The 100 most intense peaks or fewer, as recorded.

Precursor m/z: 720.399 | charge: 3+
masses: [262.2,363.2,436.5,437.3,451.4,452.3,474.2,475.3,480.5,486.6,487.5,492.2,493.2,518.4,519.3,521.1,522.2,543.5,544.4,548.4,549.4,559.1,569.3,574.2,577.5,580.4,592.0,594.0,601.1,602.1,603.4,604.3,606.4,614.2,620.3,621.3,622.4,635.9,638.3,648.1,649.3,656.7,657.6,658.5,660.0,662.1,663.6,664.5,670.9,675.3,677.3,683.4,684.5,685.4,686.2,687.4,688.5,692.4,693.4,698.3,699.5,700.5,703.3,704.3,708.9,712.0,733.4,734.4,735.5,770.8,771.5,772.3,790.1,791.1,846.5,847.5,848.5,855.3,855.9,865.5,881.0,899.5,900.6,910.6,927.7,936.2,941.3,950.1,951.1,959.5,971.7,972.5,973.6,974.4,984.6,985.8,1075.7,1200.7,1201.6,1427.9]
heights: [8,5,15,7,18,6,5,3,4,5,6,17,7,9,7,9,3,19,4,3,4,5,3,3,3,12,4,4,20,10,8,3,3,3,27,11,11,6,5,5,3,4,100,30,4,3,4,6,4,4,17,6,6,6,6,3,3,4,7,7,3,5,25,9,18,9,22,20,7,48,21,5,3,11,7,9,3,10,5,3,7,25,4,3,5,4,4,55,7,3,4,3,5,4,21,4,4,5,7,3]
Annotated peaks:
262.2: y(2)
363.2: y(3)
492.2: y(4)
620.3: y(5)
733.4: y(6)
846.5: y(7)
959.5: y(8)
480.5: y(8)++
518.4: b(2)
543.5: b(7)++
1200.7: b(8)
601.1: b(8)++
657.6: b(9)++
770.8: b(11)++
474.2: y(4)-H2O
493.2: y(4) isotope
621.3: y(5) isotope
Possible identities:
#1 [TMTpro]-NVPLDEIDLLIQETSR: 90%
Modifications: a TMTpro tag on the N-terminus; Formula: C88[13C]7H160N22[15N]2O32; Theoretical neutral mass: 2158.1806 Da; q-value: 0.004; Protein match: LIM domain kinase 1 (LIMK1, P53667); Residues: 233-248; Taxon: Homo sapiens; Precursor neutral mass: 2158.175 Da; Residues whose order the peaks leave open: N1-V2, P3-I7, S15-R16

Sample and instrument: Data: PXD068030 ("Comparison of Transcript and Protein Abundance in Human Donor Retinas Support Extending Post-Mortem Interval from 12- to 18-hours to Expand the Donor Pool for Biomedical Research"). The sample is from Homo sapiens. Experimental condition: material: retina (macular punch inferior to fovea); mixed in multiplex: post-mortem interval 12 h and 18 h, 7 donors; fraction: high pH fraction 22% acetonitrile. Protein cleavage by trypsin. Acquisition details: instrument Orbitrap Eclipse, fragmentation CID. Fragment tolerance: 0.5 m/z.